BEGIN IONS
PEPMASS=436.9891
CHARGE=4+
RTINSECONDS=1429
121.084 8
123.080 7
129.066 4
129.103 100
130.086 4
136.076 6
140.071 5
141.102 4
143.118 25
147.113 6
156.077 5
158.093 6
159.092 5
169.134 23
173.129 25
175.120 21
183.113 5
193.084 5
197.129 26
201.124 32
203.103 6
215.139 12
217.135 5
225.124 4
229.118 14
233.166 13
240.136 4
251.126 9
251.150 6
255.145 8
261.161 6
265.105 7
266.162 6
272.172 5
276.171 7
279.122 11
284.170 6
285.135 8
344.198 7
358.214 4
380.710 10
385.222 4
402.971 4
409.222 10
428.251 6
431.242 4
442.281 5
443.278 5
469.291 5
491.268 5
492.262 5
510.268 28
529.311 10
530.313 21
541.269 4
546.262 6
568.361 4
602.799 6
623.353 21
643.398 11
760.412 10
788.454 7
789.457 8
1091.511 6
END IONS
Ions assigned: 175.120 [y1], 409.222 [y3], 510.268 [y4], 623.353 [y5], 760.412 [y6], 380.710 [y6²⁺], 1091.511 [y9], 546.262 [y9²⁺], 602.799 [y10²⁺], 158.093 [y1-NH3], 492.262 [y4-H2O], 143.118 [a2], 428.251 [int GLKE]
Ranking:
#1 LGLKEIDSEHLTSFR (prob. 99%)
Monoisotopic mass: 1743.9155 Da; Error: +6.7 ppm; Bond coverage: 7 of 14; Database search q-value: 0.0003; Protein: Light-independent protochlorophyllide reductase subunit B-like C-terminal domain-containing protein (NITMOv2_0362, A0A0K2G763); Position in protein: 237-251; Observed mass: 1743.927 Da; Residues whose order the peaks leave open: L1-E5, D7-E9, S13-F14

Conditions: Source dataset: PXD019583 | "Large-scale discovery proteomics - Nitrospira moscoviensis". Organism(s): Nitrospira moscoviensis. Conditions of this sample: strain: M-1; genome: NZ_CP011801.1; material: cells; medium: NOB mineral salts medium with nitrite; setting: membrane bioreactor, steady state; extract: membrane protein fraction (DDM solubilised). The enzyme used for digestion was trypsin. The instrument in this experiment was Q Exactive.